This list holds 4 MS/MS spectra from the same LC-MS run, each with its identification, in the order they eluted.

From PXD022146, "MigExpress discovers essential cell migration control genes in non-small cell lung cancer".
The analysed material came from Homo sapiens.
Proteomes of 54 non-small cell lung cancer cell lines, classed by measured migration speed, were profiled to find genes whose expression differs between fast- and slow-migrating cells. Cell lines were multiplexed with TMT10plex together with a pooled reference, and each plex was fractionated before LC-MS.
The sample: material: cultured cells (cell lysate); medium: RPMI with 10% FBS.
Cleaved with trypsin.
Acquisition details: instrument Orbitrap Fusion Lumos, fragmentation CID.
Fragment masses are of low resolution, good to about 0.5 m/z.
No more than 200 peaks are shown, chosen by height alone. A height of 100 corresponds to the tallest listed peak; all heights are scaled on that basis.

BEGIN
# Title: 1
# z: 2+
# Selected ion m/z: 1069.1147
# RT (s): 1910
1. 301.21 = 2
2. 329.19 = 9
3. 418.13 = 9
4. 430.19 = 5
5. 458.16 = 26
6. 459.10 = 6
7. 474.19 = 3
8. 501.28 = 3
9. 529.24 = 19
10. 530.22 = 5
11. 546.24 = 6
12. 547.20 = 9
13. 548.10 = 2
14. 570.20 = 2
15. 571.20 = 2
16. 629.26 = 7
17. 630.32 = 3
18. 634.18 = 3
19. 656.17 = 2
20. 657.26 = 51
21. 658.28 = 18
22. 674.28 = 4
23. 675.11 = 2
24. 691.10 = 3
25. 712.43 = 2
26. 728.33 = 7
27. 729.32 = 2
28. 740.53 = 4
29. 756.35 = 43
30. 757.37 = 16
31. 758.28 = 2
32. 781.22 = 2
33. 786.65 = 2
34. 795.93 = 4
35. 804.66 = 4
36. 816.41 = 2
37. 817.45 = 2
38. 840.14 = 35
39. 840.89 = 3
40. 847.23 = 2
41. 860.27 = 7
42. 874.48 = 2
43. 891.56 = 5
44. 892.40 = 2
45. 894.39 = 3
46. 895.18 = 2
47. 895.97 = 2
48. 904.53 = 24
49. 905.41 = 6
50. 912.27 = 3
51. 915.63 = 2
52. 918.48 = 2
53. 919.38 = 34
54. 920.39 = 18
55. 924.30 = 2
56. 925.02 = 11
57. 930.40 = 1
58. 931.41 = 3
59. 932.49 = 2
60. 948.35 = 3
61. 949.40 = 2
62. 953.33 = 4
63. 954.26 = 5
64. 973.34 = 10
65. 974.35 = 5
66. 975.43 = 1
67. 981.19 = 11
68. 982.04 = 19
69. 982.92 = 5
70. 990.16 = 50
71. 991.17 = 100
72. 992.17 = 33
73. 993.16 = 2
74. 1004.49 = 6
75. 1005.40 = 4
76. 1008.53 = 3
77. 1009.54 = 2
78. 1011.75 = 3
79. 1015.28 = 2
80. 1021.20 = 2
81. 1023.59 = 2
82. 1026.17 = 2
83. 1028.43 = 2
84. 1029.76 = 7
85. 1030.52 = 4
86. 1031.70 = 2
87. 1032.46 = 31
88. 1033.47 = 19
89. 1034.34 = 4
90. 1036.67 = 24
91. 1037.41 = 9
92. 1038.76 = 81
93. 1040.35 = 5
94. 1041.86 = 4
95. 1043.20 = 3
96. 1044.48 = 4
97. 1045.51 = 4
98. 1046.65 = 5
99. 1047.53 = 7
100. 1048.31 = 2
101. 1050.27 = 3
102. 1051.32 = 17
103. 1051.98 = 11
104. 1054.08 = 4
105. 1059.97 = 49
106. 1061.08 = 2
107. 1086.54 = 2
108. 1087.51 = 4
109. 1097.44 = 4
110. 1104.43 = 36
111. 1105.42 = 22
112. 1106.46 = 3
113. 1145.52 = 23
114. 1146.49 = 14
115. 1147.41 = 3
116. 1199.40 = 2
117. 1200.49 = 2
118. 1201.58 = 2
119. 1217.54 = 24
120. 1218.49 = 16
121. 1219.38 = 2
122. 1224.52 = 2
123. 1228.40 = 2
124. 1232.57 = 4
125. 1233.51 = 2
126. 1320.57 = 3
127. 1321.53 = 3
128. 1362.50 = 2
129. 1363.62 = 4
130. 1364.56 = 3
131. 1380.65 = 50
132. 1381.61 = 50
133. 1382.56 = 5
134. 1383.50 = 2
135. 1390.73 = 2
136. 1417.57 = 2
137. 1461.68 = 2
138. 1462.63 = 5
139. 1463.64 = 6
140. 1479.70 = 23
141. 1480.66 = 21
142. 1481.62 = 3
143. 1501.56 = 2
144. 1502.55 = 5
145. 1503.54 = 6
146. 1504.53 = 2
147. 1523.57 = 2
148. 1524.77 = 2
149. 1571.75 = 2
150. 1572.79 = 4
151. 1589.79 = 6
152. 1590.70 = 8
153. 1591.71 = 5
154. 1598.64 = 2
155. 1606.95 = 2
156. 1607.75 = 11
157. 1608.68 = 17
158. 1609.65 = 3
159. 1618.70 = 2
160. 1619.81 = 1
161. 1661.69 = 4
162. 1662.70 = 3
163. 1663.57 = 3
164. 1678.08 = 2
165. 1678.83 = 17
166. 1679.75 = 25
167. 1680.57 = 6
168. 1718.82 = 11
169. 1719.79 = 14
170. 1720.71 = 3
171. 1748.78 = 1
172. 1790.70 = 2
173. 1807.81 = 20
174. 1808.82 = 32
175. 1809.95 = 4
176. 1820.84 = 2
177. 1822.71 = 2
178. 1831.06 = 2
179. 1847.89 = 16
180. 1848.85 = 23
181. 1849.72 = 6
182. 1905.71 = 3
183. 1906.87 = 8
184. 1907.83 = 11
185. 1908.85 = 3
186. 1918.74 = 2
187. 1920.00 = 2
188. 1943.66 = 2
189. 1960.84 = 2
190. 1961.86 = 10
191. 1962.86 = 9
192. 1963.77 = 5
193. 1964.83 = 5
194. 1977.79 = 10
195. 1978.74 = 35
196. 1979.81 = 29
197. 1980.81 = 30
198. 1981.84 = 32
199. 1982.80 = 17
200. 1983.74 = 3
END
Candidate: [TMT6plex]-VEAQVYILSK[TMT6plex]EEGGR with an M+1 precursor, probability 99%
Labelled peaks: b1 at 329.19, y4 at 418.13, a2 at 430.19, b2 at 458.16, b2+i at 459.10, a3 at 501.28, b3 at 529.24, b3+i at 530.22, y5 at 547.20, y5+i at 548.10, a4 at 629.26, b4 at 657.26, b4+i at 658.28, a5 at 728.33, b5 at 756.35, b5+i at 757.37, y13^2 at 840.14, y6 or y14^2 at 904.53, b6 at 919.38, b6+i at 920.39, y7-H2O at 973.34, a7 at 1004.49, b7 at 1032.46, b7+i at 1033.47, prec-H2O^2 at 1059.97, y8-H2O at 1086.54, y8-NH3 at 1087.51, y8 at 1104.43, y8+i at 1105.42, b8 at 1145.52, b8+i at 1146.49, y9 at 1217.54, y9+i at 1218.49, b9 at 1232.57, b9+i at 1233.51, y10-NH3 at 1363.62, y10-NH3+i at 1364.56, y10 at 1380.65, y10+i at 1381.61, y11 at 1479.70, y11+i at 1480.66, b10-H2O at 1571.75, b10-NH3 at 1572.79, y12 at 1607.75, y13 at 1678.83, b11 at 1718.82, y14 at 1807.81, b12 at 1847.89, b14 at 1961.86, b14+i at 1962.86

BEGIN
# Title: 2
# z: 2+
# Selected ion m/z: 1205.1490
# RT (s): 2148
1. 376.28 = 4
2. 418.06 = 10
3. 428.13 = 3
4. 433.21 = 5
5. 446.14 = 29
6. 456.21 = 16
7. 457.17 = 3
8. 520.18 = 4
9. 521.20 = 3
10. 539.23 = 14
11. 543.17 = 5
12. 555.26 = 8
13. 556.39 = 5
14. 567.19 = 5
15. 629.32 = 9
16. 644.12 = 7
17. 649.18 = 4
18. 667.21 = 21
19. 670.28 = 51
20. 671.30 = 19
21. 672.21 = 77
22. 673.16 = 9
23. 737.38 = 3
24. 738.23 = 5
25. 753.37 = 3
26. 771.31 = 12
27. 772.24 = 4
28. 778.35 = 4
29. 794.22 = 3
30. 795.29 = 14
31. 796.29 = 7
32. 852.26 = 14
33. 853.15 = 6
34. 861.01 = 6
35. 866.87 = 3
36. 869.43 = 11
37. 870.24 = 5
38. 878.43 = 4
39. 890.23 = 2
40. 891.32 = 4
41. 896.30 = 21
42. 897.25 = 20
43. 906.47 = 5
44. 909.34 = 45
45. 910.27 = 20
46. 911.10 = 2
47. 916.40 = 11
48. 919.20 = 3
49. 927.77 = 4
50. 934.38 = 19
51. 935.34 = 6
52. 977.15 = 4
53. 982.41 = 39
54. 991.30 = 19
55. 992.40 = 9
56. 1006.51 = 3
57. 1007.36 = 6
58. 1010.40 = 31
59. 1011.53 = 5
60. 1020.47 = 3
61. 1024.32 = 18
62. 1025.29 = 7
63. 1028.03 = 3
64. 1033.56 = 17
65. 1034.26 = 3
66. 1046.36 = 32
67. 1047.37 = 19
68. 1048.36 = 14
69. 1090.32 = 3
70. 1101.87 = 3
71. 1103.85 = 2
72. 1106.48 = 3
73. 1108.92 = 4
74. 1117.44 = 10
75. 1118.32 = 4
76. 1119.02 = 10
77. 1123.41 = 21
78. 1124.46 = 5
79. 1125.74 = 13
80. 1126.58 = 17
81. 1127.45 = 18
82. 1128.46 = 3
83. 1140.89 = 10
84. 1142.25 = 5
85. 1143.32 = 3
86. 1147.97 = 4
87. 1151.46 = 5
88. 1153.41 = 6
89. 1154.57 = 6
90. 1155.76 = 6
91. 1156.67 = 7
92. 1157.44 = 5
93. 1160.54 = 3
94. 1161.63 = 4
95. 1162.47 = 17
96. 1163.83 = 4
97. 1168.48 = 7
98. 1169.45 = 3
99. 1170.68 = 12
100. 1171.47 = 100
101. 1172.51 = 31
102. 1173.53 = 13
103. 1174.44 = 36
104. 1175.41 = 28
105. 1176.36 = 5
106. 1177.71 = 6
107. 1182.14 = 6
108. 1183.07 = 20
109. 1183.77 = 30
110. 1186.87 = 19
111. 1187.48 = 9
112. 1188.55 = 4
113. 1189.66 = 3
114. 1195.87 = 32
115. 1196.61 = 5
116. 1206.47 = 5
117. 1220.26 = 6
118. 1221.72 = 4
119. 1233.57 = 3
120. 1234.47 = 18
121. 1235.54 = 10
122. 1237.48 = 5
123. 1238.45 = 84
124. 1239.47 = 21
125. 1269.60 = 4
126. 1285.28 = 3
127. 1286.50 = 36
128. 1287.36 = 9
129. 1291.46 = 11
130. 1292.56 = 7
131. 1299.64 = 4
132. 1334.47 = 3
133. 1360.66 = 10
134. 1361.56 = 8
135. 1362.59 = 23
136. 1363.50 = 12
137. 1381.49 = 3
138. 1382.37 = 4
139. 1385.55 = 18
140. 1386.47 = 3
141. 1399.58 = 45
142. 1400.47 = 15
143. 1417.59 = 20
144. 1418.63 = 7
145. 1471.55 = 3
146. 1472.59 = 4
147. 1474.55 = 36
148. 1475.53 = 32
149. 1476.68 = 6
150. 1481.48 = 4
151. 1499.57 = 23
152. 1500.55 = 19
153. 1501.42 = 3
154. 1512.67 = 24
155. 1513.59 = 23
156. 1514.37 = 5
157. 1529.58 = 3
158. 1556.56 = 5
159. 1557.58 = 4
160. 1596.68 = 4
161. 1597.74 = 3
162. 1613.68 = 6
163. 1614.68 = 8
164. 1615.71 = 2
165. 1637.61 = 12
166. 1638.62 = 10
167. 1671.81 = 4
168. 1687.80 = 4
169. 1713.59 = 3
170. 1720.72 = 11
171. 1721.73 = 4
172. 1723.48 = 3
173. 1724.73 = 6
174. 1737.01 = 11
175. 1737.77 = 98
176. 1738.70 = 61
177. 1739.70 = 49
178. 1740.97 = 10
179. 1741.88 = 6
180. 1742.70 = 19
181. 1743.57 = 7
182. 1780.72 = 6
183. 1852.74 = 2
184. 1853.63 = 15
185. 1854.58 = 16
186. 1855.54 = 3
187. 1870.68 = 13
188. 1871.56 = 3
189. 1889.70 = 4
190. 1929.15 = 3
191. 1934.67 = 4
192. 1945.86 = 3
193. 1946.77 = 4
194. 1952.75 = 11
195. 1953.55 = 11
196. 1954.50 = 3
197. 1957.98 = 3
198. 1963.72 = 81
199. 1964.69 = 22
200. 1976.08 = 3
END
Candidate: [TMT6plex]-IIVDTYGGWGAHGGGAFSGK[TMT6plex] with an M+1 precursor, probability 99%
Labelled peaks: y1 at 376.28, a2 at 428.13, y2 at 433.21, b2 at 456.21, b2+i at 457.17, y3 at 520.18, b3 at 555.26, y4 at 667.21, b4 at 670.28, b4+i at 671.30, y5 at 738.23, b5-H2O at 753.37, b5 at 771.31, b5+i at 772.24, y6 at 795.29, y6+i at 796.29, y7 at 852.26, y7+i at 853.15, y8-H2O at 891.32, a6 at 906.47, y8 at 909.34, y8+i at 910.27, b6-H2O at 916.40, b6 at 934.38, b6+i at 935.34, b7 at 991.30, b7+i at 992.40, a8 at 1020.47, y19^2 at 1033.56, y9 at 1046.36, y9+i at 1047.37, y10 at 1117.44, y10+i at 1118.32, y11 at 1174.44, y11+i at 1175.41, prec-H2O^2 at 1195.87, b9 at 1234.47, b9+i at 1235.54, b10 at 1291.46, b10+i at 1292.56, y12 at 1360.66, y12+i at 1361.56, b11 at 1362.59, b11+i at 1363.50, y13 at 1417.59, y13+i at 1418.63, y14 at 1474.55, y14+i at 1475.53, b12 at 1499.57, b12+i at 1500.55, b14 at 1613.68, b14+i at 1614.68, y15 at 1637.61, y15+i at 1638.62, y16-H2O at 1720.72, y16 at 1738.70, y16+i at 1739.70, y17 at 1853.63, y17+i at 1854.58, y18 at 1952.75

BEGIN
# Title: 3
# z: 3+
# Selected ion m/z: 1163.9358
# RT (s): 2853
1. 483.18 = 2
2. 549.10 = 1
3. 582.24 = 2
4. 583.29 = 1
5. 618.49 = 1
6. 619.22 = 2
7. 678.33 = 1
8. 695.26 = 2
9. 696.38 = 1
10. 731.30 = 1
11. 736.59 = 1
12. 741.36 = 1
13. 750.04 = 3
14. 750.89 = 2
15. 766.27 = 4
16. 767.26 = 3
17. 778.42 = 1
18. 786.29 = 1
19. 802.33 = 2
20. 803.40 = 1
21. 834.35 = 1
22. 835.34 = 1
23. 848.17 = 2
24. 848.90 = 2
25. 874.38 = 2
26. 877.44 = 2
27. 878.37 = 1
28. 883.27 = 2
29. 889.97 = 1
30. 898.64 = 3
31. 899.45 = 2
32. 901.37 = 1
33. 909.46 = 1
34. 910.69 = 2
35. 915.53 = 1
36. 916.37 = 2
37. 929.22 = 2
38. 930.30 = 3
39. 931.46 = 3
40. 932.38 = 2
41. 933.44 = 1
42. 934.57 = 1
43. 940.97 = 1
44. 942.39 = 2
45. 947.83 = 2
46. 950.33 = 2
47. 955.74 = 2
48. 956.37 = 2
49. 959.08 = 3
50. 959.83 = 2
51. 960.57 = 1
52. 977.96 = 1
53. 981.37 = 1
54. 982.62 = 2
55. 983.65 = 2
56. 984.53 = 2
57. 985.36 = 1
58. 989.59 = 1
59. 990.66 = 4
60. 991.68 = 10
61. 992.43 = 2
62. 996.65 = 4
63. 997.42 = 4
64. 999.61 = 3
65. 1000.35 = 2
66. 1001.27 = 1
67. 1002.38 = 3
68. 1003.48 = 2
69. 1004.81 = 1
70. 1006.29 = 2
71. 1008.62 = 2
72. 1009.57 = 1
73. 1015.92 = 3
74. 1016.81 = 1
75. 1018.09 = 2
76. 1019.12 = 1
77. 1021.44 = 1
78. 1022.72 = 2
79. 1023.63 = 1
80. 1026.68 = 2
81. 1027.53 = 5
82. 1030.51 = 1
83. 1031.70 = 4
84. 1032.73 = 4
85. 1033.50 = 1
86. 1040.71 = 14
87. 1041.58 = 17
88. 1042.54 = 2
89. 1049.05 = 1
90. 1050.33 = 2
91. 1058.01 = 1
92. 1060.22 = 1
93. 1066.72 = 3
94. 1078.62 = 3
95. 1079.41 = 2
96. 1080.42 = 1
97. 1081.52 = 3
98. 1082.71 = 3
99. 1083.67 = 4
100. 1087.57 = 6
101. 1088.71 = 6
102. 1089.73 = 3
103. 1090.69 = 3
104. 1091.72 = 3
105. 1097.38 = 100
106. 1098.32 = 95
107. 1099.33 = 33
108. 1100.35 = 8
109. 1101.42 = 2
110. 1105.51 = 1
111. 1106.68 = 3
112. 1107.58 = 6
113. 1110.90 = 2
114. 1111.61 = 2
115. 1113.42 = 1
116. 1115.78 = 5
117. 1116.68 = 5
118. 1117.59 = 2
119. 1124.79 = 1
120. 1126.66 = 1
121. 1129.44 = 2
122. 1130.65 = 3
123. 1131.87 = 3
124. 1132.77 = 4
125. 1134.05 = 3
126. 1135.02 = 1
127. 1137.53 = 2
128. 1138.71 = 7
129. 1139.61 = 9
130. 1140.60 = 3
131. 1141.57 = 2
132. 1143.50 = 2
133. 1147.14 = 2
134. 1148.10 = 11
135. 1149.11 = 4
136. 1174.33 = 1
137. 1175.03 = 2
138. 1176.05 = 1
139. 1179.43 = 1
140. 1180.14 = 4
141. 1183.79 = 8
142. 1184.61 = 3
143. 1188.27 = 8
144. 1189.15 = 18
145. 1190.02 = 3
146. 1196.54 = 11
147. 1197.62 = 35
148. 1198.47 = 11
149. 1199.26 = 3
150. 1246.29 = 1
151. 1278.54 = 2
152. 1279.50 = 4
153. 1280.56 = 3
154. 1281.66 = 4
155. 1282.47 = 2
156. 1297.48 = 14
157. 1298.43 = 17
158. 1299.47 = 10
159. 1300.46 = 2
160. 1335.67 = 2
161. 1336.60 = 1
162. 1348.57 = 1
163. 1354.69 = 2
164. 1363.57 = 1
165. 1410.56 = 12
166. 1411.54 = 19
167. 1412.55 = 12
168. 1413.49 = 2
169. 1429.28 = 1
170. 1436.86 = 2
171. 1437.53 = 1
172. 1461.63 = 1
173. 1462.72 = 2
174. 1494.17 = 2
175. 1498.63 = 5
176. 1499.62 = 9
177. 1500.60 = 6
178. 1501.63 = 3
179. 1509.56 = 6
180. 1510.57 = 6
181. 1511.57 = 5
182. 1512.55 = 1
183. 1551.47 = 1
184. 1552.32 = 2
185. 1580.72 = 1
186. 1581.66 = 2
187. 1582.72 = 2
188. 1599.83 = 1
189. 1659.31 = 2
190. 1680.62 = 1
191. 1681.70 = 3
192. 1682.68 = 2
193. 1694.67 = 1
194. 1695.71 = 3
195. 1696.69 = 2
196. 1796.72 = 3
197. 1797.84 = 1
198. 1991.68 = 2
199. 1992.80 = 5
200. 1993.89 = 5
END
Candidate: MK[TMT6plex]EIAEAYLGYPVTNAVITVPAYFNDSQR, probability 98%
Labelled peaks: y6 at 766.27, b5 at 802.33, b5+i at 803.40, b6 at 931.46, b6+i at 932.38, y18^2 at 996.65, b7 at 1002.38, b7+i at 1003.48, b17^2 at 1040.71, y9 at 1097.38, y20^2 at 1106.68, b19^2 at 1148.10, y10 at 1196.54, b20^2 at 1197.62, b9 at 1278.54, y11-H2O at 1279.50, y11-H2O+i at 1280.56, y11 at 1297.48, y12 at 1410.56, b11 at 1498.63, y13 at 1509.56, y13+i at 1510.57

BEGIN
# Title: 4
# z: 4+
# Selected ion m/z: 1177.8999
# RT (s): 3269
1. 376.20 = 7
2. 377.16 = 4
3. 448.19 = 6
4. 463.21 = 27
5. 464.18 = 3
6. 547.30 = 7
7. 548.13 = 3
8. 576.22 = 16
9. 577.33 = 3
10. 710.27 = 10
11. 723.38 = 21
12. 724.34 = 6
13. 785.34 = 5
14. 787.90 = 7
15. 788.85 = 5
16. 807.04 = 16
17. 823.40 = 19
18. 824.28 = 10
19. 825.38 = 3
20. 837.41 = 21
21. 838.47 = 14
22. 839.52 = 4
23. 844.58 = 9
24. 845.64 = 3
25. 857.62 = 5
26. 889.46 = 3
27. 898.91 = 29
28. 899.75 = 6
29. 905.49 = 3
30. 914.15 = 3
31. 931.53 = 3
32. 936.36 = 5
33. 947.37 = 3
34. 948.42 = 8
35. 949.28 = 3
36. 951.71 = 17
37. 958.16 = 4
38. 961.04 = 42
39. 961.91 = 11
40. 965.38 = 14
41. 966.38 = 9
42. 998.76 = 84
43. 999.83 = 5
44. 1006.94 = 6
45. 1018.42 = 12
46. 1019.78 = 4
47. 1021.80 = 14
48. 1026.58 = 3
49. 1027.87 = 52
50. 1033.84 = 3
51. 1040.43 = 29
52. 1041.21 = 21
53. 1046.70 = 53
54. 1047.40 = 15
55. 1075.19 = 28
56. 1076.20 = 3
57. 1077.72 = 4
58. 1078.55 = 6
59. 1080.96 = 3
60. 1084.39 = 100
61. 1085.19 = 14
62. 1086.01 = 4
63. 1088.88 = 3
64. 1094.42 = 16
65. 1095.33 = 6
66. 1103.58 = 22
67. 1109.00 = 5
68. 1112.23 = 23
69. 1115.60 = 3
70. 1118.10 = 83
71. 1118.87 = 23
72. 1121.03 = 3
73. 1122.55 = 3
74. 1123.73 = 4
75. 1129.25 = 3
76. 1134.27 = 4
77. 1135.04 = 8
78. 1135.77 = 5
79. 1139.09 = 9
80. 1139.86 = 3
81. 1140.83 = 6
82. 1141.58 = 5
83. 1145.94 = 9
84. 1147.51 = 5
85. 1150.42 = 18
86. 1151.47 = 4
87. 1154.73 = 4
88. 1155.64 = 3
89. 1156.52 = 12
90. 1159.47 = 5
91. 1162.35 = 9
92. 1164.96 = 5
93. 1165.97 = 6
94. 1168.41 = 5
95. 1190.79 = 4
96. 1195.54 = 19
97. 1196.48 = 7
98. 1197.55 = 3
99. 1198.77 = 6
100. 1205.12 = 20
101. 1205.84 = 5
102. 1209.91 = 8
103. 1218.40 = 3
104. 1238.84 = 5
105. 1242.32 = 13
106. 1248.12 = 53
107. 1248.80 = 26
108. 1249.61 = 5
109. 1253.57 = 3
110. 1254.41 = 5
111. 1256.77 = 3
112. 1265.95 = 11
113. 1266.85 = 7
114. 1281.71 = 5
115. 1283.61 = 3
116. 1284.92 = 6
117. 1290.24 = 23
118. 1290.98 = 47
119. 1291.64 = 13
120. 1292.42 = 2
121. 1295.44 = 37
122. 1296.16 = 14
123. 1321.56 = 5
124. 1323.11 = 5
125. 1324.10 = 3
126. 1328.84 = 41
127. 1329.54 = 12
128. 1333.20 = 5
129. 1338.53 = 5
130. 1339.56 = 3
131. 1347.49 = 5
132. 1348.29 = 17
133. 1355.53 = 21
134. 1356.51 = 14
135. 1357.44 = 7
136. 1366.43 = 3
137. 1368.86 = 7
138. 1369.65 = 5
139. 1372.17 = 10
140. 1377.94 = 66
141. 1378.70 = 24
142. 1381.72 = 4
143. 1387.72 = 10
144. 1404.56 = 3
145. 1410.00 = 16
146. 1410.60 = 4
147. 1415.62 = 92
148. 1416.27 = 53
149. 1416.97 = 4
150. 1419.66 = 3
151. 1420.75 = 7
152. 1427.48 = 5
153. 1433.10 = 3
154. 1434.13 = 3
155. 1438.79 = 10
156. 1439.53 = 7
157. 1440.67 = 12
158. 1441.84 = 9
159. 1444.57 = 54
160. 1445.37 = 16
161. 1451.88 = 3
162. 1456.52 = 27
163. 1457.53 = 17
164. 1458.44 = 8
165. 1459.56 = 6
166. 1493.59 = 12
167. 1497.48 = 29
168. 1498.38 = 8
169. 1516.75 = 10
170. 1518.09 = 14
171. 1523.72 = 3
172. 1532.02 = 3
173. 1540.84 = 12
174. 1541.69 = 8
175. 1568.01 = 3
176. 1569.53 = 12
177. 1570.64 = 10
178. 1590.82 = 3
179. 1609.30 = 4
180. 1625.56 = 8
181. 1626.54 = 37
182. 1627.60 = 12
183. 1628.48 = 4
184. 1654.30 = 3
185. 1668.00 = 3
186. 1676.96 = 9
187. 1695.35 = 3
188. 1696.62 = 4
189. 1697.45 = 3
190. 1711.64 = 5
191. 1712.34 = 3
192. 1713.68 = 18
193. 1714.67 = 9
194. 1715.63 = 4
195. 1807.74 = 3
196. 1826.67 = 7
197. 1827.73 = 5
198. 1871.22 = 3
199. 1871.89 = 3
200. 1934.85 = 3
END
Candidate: [TMT6plex]-FAVYLPPK[TMT6plex]AETGK[TMT6plex]C[Carbamidomethyl]PALYWLSGLTC[Carbamidomethyl]TEQNFISK[TMT6plex] with an M+2 precursor, probability 98%
Labelled peaks: y1 at 376.20, b2 at 448.19, y2 at 463.21, y2+i at 464.18, b3 at 547.30, b3+i at 548.13, y3 at 576.22, y3+i at 577.33, b4 at 710.27, y4 at 723.38, y4+i at 724.34, b5 at 823.40, b5+i at 824.28, y5 at 837.41, b17^3 at 844.58, b18^3 at 898.91, y6-NH3 at 948.42, y6-NH3+i at 949.28, b19^3 at 961.04, y6 at 965.38, y6+i at 966.38, b20^3 at 998.76, b21^3 at 1027.87, b22^3 at 1046.70, b23^3 at 1084.39, y7 at 1094.42, y7+i at 1095.33, b24^3 at 1118.10, y8 at 1195.54, y8+i at 1196.48, b26^3 at 1205.12, b27^3 at 1248.12, b17^2 at 1265.95, b28^3 at 1290.98, y28^3 at 1295.44, b29^3 at 1328.84, y9 at 1355.53, y9+i at 1356.51, b30^3 at 1377.94, b31^3 at 1415.62, b19^2 at 1440.67, b32^3 at 1444.57, y10 at 1456.52, y10+i at 1457.53, b20^2 at 1497.48, b21^2 at 1540.84, y11 or b22^2 at 1569.53, y12 at 1626.54, y12+i at 1627.60, y13 at 1713.68, y13+i at 1714.67, y14 at 1826.67, y14+i at 1827.73